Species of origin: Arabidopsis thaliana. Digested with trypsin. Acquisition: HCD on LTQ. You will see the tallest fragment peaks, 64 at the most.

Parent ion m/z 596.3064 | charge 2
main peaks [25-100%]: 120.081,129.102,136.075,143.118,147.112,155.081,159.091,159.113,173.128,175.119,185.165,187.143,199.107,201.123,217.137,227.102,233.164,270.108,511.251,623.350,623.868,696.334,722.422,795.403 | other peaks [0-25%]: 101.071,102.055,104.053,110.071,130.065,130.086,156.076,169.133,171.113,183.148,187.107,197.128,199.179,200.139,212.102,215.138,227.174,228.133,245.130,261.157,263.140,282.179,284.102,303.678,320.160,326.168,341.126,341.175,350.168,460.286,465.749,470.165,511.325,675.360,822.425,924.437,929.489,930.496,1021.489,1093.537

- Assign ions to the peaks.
  y1 +K (147.112) | y5 (696.334) | y6 +V (795.403) | y7 +E (924.437) | y8 +P (1021.489) | y8²⁺ (511.251) | b2 +GL (171.113) | y1-H2O (129.102) | y1-NH3 (130.086) | a2 (143.118) | internal PEV (326.168) | E immonium (102.055) | Y immonium (136.075) | W immonium (159.091)

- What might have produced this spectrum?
  GLPEVAEYWK
Confidence in the match: confident, 99%
Other possibilities: -

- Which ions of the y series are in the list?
  y1, y5, y6, y7 and y8.